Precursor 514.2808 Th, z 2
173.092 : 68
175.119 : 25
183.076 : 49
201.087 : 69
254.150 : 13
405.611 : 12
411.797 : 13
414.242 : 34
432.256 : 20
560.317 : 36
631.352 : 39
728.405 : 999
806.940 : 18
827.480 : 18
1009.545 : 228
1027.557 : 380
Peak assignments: a2 (173.092); y1 (175.119); b2-H2O (183.076); b2 (201.087); y7²⁺ (414.242); y3 (432.256); y4 (560.317); y5 (631.352); y6 (728.405); y7 (827.480); prec (1027.557)
Top hit: EAVPAQKER
Est. probability: 99%
Modified residues: none; Elemental formula: C43H74N14O15; Calculated monoisotopic mass: 1026.5458 Da; Precursor mass error: +1.2 ppm; Bonds covered: 6 of 8; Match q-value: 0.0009; Organism: Homo sapiens; Precursor neutral mass: 1026.547 Da; Order taken from the database: E1-A2, K7-E8

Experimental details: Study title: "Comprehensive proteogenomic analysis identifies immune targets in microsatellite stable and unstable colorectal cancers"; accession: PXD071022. The specimen is from Homo sapiens. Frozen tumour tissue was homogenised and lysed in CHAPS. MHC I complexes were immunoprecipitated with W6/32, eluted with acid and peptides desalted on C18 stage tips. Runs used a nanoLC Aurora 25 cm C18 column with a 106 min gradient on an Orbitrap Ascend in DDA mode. Sample conditions: material: primary tumor tissue (colon); clinical group: colorectal adenocarcinoma; extract: HLA class I peptides (W6/32 immunoprecipitation). Note that the peptides were measured with no protease digestion. Measurements were performed with Orbitrap Ascend as the instrument.